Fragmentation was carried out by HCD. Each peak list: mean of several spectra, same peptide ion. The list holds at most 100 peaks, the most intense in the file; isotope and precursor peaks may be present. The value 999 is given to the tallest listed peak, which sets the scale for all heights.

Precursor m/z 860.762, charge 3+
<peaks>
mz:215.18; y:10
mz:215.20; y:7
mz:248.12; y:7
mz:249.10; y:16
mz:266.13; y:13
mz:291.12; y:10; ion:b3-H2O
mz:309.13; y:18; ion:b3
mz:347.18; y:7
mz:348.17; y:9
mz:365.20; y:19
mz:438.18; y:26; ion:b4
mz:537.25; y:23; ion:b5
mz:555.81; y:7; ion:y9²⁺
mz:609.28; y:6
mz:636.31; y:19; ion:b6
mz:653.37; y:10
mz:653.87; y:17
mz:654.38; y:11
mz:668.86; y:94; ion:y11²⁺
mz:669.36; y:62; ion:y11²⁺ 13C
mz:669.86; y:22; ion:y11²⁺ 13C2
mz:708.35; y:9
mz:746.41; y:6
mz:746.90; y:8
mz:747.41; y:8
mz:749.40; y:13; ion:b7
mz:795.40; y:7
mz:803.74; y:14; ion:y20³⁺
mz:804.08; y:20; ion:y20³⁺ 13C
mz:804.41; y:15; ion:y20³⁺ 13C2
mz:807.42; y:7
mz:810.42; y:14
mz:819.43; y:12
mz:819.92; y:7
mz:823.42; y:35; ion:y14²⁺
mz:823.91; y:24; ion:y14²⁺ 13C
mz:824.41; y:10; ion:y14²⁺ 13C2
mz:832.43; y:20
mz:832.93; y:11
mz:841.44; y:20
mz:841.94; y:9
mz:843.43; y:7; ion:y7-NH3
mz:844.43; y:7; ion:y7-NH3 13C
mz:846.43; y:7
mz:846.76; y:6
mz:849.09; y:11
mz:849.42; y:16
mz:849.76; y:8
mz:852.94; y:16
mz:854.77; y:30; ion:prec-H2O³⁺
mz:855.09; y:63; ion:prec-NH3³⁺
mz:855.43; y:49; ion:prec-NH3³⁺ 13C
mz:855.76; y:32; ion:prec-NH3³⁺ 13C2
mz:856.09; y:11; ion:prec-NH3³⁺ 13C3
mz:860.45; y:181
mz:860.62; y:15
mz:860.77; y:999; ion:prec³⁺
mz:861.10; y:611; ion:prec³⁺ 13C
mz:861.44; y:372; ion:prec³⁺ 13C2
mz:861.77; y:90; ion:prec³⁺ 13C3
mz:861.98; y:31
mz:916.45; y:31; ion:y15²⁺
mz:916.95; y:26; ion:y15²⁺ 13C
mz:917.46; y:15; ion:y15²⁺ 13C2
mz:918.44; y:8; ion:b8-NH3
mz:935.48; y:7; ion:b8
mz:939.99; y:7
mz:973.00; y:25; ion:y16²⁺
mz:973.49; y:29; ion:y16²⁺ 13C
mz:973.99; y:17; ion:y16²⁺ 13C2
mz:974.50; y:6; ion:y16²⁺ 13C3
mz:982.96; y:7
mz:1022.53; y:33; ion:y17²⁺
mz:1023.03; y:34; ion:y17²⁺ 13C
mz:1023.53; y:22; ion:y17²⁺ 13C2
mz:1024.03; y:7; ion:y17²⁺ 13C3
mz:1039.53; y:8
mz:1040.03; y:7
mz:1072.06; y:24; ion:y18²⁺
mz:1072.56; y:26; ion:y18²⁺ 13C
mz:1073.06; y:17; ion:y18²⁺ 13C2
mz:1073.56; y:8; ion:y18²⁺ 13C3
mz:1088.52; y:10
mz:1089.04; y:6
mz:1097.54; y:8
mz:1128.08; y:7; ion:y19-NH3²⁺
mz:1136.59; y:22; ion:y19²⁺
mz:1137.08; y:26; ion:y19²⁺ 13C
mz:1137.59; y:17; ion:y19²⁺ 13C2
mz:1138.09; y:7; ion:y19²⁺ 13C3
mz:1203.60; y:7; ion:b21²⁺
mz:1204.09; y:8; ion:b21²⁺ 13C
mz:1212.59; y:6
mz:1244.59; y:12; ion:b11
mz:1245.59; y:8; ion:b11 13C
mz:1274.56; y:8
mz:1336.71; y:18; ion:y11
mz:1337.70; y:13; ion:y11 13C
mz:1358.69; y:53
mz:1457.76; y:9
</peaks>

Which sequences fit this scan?
NGHEVVLWGHDPEHIATLERDR
ID confidence: 0.99